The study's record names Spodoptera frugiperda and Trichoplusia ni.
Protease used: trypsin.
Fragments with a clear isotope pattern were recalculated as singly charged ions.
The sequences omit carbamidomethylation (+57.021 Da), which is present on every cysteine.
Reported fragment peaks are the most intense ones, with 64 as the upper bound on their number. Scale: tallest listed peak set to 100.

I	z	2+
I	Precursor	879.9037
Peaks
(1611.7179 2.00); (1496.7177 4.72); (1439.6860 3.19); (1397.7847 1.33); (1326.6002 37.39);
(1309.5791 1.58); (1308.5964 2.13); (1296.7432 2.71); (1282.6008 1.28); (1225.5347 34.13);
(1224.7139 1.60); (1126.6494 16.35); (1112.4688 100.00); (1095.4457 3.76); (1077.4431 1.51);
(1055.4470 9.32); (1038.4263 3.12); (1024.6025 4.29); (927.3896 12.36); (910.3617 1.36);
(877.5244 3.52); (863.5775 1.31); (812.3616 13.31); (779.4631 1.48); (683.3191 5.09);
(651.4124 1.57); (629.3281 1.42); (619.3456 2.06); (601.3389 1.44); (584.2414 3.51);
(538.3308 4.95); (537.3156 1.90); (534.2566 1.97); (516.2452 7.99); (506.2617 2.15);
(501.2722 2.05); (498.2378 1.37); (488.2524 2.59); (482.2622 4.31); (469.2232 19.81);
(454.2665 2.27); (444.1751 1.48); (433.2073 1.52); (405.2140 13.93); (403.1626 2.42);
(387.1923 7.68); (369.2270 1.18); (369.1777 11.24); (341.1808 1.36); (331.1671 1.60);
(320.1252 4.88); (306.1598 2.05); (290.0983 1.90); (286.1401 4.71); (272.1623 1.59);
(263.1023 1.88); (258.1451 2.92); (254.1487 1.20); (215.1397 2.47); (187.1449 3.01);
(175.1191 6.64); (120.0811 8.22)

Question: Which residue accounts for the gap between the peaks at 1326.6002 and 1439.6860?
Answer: The residue matching the gap of 113.0858 is leucine or isoleucine (L/I), residue mass 113.0841.

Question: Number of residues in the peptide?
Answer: Length: 15 residues.

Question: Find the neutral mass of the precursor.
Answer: 1757.793 Da [(m/z − 1.00728) × 2].

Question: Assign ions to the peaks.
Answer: 175.1191 y1, 306.1598 y2, 469.2232 y3, 683.3191 y5, 812.3616 y6, 927.3896 y7, 1055.4470 y8, 1112.4688 y9, 1326.6002 y11, 1439.6860 y12, 1496.7177 y13, 263.1023 b2, 320.1252 b3, 433.2073 b4, 534.2566 b5, 910.3617 y7-NH3, 1038.4263 y8-NH3, 1095.4457 y9-NH3, 1308.5964 y11-H2O, 1309.5791 y11-NH3, 516.2452 b5-H2O, 629.3281 b6-H2O, 405.2140 a4, 506.2617 a5, 187.1449 internal LT-CO, 215.1397 internal LT, 254.1487 internal GLT-H2O, 272.1623 internal GLT, 286.1401 internal N(deam)GL, 120.0811 immonium F

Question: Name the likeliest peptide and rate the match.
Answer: FN(deam)GLTIGQDEVDYMR
Reliability: very strong, 98%